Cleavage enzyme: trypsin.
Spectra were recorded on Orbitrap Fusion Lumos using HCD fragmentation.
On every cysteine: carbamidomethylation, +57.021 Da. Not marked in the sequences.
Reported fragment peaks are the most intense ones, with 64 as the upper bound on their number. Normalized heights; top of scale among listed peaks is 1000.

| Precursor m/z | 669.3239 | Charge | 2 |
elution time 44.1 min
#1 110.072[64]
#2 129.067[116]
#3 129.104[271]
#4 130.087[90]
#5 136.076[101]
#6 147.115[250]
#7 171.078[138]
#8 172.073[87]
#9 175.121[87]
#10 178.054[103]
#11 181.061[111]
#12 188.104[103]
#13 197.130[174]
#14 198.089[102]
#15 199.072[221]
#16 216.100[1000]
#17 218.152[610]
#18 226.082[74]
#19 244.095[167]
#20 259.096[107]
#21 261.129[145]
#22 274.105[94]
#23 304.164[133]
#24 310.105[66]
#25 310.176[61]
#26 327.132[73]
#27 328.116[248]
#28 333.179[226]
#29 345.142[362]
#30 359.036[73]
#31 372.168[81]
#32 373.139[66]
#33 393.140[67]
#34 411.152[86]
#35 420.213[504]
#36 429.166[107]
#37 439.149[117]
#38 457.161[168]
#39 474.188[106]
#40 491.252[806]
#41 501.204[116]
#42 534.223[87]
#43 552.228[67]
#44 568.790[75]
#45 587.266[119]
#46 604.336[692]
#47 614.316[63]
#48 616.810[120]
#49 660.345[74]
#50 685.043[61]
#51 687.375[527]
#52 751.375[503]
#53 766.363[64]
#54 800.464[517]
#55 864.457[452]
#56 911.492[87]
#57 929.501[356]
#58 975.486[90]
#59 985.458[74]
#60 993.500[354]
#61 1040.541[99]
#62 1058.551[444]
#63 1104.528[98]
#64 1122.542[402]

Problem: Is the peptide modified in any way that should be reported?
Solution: Yes, the peptide is modified: oxidation on M6.

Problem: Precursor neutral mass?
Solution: The calculation (m/z − 1.00728) × 2 returns 1336.633 Da.

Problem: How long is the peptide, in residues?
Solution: It has 12 residues.

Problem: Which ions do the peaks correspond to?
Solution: y1 at 147.115, y2 at 218.152, y3 at 333.179, y4 at 420.213, y5 at 491.252, y6 at 604.336, y7 at 751.375, y8 at 864.457, y9 at 993.500, y10 at 1122.542, b2 at 216.100, b3 at 345.142, b4 at 474.188, b5 at 587.266, y1-H2O at 129.104, y1-NH3 at 130.087, y7-CH4SO at 687.375, y8-CH4SO at 800.464, y9-CH4SO at 929.501, y9-H2O at 975.486, y10-CH4SO at 1058.551, y10-H2O at 1104.528, b2-H2O at 198.089, b2-NH3 at 199.072, b3-H2O at 327.132, b3-NH3 at 328.116, b4-NH3 at 457.161, a2 at 188.104, int. NE-H2O at 226.082, int. NE at 244.095, int. EE at 259.096, int. LM(+15.99) at 261.129, int. ASD at 274.105, int. NEE at 373.139

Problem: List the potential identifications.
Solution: TNEELM(+15.99)IASDAK
Assignment confidence: very high, 99%

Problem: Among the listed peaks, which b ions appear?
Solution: b2, b3, b4 and b5.

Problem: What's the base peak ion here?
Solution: m/z 216.100 is identified as b2, representing the first 2 residues (TN), charge 1+.